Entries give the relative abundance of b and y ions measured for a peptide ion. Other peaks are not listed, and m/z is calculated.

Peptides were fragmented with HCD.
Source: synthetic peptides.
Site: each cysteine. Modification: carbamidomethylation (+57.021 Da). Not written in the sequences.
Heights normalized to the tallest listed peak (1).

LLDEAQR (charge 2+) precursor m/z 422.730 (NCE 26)
<pre>
Peak: 175.119 / 0.05 y1
Peak: 227.175 / 0.25 b2
Peak: 303.178 / 0.02 y2
Peak: 342.202 / 0.04 b3
Peak: 366.188 / 0.03 y6^2+
Peak: 374.215 / 0.08 y3
Peak: 503.257 / 0.13 y4
Peak: 618.284 / 1.00 y5
Peak: 731.368 / 0.22 y6
</pre>

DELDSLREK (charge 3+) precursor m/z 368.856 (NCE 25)
<pre>
Peak: 147.113 / 0.07 y1
Peak: 216.632 / 0.01 y3^2+
Peak: 245.077 / 0.26 b2
Peak: 273.174 / 0.01 y4^2+
Peak: 276.155 / 0.01 y2
Peak: 316.690 / 0.39 y5^2+
Peak: 374.203 / 0.77 y6^2+
Peak: 430.745 / 1.00 y7^2+
Peak: 432.257 / 0.06 y3
Peak: 495.267 / 0.06 y8^2+
Peak: 545.341 / 0.07 y4
Peak: 632.373 / 0.32 y5
Peak: 747.400 / 0.31 y6
</pre>

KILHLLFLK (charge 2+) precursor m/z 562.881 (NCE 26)
<pre>
Peak: 147.113 / 0.39 y1
Peak: 242.186 / 0.18 b2
Peak: 260.197 / 0.18 y2
Peak: 355.270 / 0.14 b3
Peak: 359.752 / 0.02 b6^2+
Peak: 385.750 / 0.09 y6^2+
Peak: 407.265 / 0.16 y3
Peak: 433.287 / 0.14 b7^2+
Peak: 442.292 / 0.21 y7^2+
Peak: 489.829 / 0.14 b8^2+
Peak: 492.329 / 0.11 b4
Peak: 498.834 / 0.25 y8^2+
Peak: 520.349 / 0.14 y4
Peak: 605.413 / 0.12 b5
Peak: 633.433 / 0.21 y5
Peak: 718.497 / 0.13 b6
Peak: 770.492 / 0.41 y6
Peak: 865.566 / 0.26 b7
Peak: 883.576 / 1.00 y7
Peak: 978.650 / 0.36 b8
Peak: 996.660 / 0.37 y8
</pre>

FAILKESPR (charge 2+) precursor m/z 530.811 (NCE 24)
<pre>
Peak: 175.119 / 0.03 y1
Peak: 219.113 / 0.66 b2
Peak: 272.172 / 0.04 y2
Peak: 308.674 / 0.05 y5^2+
Peak: 332.197 / 0.71 b3
Peak: 359.204 / 0.22 y3
Peak: 365.216 / 0.23 y6^2+
Peak: 421.758 / 0.99 y7^2+
Peak: 445.281 / 0.22 b4
Peak: 457.277 / 0.36 y8^2+
Peak: 488.246 / 0.73 y4
Peak: 573.376 / 0.03 b5
Peak: 616.341 / 0.95 y5
Peak: 702.419 / 0.15 b6
Peak: 729.425 / 1.00 y6
Peak: 789.451 / 0.04 b7
Peak: 842.509 / 0.27 y7
</pre>

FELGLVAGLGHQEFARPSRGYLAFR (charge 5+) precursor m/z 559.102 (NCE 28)
<pre>
Peak: 175.119 / 0.02 y1
Peak: 277.118 / 0.65 b2
Peak: 390.202 / 0.04 b3
Peak: 447.224 / 0.03 b4
Peak: 480.933 / 0.04 y12^3+
Peak: 523.948 / 0.01 y13^3+
Peak: 533.793 / 0.01 y9^2+
Peak: 560.308 / 0.20 b5
Peak: 566.634 / 0.04 y14^3+
Peak: 612.320 / 0.08 y15^3+
Peak: 631.327 / 0.42 y16^3+
Peak: 669.022 / 0.10 y17^3+
Peak: 688.029 / 0.67 y18^3+
Peak: 689.369 / 0.08 b19^3+
Peak: 711.708 / 1.00 y19^3+
Peak: 726.393 / 0.02 y6
Peak: 744.731 / 0.36 y20^3+
Peak: 782.426 / 0.07 y21^3+
Peak: 801.433 / 0.16 y22^3+
</pre>

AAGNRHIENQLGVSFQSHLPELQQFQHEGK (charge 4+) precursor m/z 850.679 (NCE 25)
<pre>
Peak: 147.113 / 0.12 y1
Peak: 304.157 / 0.05 b6^2+
Peak: 333.177 / 0.10 y3
Peak: 360.699 / 0.08 b7^2+
Peak: 425.220 / 0.26 b8^2+
Peak: 470.236 / 0.16 y4
Peak: 482.241 / 0.20 b9^2+
Peak: 532.274 / 0.17 b15^3+
Peak: 546.271 / 1.00 b10^2+
Peak: 598.294 / 0.07 y5
Peak: 602.813 / 0.54 b11^2+
Peak: 607.306 / 0.15 b6
Peak: 631.323 / 0.48 b12^2+
Peak: 649.658 / 0.18 b18^3+
Peak: 670.833 / 0.25 y11^2+
Peak: 680.858 / 0.21 b13^2+
Peak: 687.352 / 0.22 b19^3+
Peak: 720.390 / 0.17 b7
Peak: 724.374 / 0.13 b14^2+
Peak: 727.375 / 0.13 y12^2+
Peak: 745.363 / 0.14 y6
Peak: 839.421 / 0.18 y14^2+
Peak: 849.433 / 0.13 b8
Peak: 861.937 / 0.07 b16^2+
Peak: 903.450 / 0.12 y15^2+
Peak: 905.453 / 0.16 b17^2+
Peak: 963.476 / 0.12 b9
Peak: 973.983 / 0.08 b18^2+
Peak: 977.490 / 0.11 y25^3+
Peak: 977.493 / 0.11 b26^3+
Peak: 1001.480 / 0.08 y8
Peak: 1020.500 / 0.42 y17^2+
Peak: 1070.035 / 0.10 y18^2+
Peak: 1086.545 / 0.07 y28^3+
Peak: 1091.534 / 0.14 b10
Peak: 1098.545 / 0.84 y19^2+
Peak: 1114.564 / 0.07 y9
Peak: 1143.572 / 0.09 b21^2+
Peak: 1155.087 / 0.22 y20^2+
Peak: 1219.117 / 0.06 y21^2+
Peak: 1340.659 / 0.58 y11
</pre>

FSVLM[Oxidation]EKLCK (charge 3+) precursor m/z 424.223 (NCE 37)
<pre>
Peak: 147.113 / 0.56 y1
Peak: 235.108 / 0.20 b2
Peak: 307.143 / 1.00 y2
Peak: 412.704 / 0.31 y6^2+
Peak: 420.228 / 0.64 y3
Peak: 469.246 / 0.37 y7^2+
Peak: 518.780 / 0.03 y8^2+
Peak: 548.323 / 0.43 y4
Peak: 562.296 / 0.02 y9^2+
Peak: 677.365 / 0.55 y5
Peak: 824.400 / 0.37 y6
Peak: 937.485 / 0.16 y7
</pre>

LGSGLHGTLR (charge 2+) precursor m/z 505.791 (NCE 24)
<pre>
Peak: 171.113 / 0.11 b2
Peak: 175.119 / 0.16 y1
Peak: 258.145 / 0.04 b3
Peak: 292.169 / 0.21 y5^2+
Peak: 315.166 / 0.19 b4
Peak: 348.711 / 0.05 y6^2+
Peak: 377.222 / 0.24 y7^2+
Peak: 389.251 / 0.08 y3
Peak: 420.738 / 0.87 y8^2+
Peak: 428.250 / 0.17 b5
Peak: 446.272 / 0.60 y4
Peak: 449.249 / 0.80 y9^2+
Peak: 565.309 / 0.34 b6
Peak: 583.331 / 1.00 y5
Peak: 622.331 / 0.04 b7
Peak: 696.415 / 0.10 y6
Peak: 723.378 / 0.10 b8
Peak: 753.437 / 0.18 y7
Peak: 836.462 / 0.08 b9
Peak: 840.469 / 0.14 y8
Peak: 897.490 / 0.16 y9
</pre>

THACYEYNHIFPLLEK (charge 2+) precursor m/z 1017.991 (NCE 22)
<pre>
Peak: 239.114 / 0.41 b2
Peak: 310.151 / 0.22 b3
Peak: 389.239 / 0.24 y3
Peak: 470.182 / 0.22 b4
Peak: 520.201 / 0.14 b8^2+
Peak: 599.376 / 1.00 y5
Peak: 633.245 / 0.15 b5
Peak: 746.445 / 0.74 y6
Peak: 762.288 / 0.20 b6
Peak: 823.875 / 0.12 b13^2+
Peak: 880.417 / 0.26 b14^2+
Peak: 898.937 / 0.82 y14^2+
Peak: 944.938 / 0.79 b15^2+
Peak: 967.467 / 0.27 y15^2+
Peak: 1039.394 / 0.12 b8
Peak: 1176.453 / 0.14 b9
Peak: 1273.694 / 0.18 y10
Peak: 1289.537 / 0.43 b10
Peak: 1402.737 / 0.14 y11
Peak: 1436.605 / 0.59 b11
Peak: 1565.800 / 0.10 y12
Peak: 1796.868 / 0.12 y14
</pre>

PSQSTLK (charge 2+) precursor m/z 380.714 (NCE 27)
<pre>
Peak: 147.113 / 0.43 y1
Peak: 185.092 / 0.11 b2
Peak: 260.197 / 0.07 y2
Peak: 313.151 / 0.07 b3
Peak: 361.245 / 0.04 y3
Peak: 400.183 / 0.02 b4
Peak: 448.277 / 0.14 y4
Peak: 501.230 / 0.03 b5
Peak: 576.335 / 0.18 y5
Peak: 614.314 / 0.02 b6
Peak: 663.367 / 1.00 y6
</pre>

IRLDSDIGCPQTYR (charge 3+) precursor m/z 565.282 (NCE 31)
<pre>
Peak: 175.119 / 0.05 y1
Peak: 270.192 / 0.01 b2
Peak: 332.674 / 0.38 y5^2+
Peak: 338.182 / 0.02 y2
Peak: 350.685 / 0.04 b6^2+
Peak: 407.227 / 0.02 b7^2+
Peak: 412.690 / 0.05 y6^2+
Peak: 435.738 / 0.02 b8^2+
Peak: 439.230 / 0.10 y3
Peak: 497.742 / 0.01 y8^2+
Peak: 498.303 / 0.03 b4
Peak: 567.289 / 0.09 y4
Peak: 585.336 / 0.02 b5
Peak: 664.341 / 1.00 y5
Peak: 700.362 / 0.63 b6
Peak: 813.446 / 0.16 b7
Peak: 824.372 / 0.09 y6
Peak: 870.468 / 0.34 b8
Peak: 881.393 / 0.16 y7
Peak: 1030.499 / 0.11 b9
</pre>

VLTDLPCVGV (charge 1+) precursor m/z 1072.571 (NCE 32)
<pre>
Peak: 213.160 / 0.12 b2
Peak: 274.176 / 0.01 y3
Peak: 314.207 / 0.02 b3
Peak: 429.234 / 0.30 b4
Peak: 434.207 / 0.09 y4
Peak: 531.260 / 1.00 y5
Peak: 542.318 / 0.12 b5
Peak: 639.371 / 0.02 b6
Peak: 644.344 / 0.07 y6
Peak: 799.402 / 0.03 b7
Peak: 898.470 / 0.03 b8
Peak: 955.492 / 0.01 b9
Peak: 973.502 / 0.01 y9
</pre>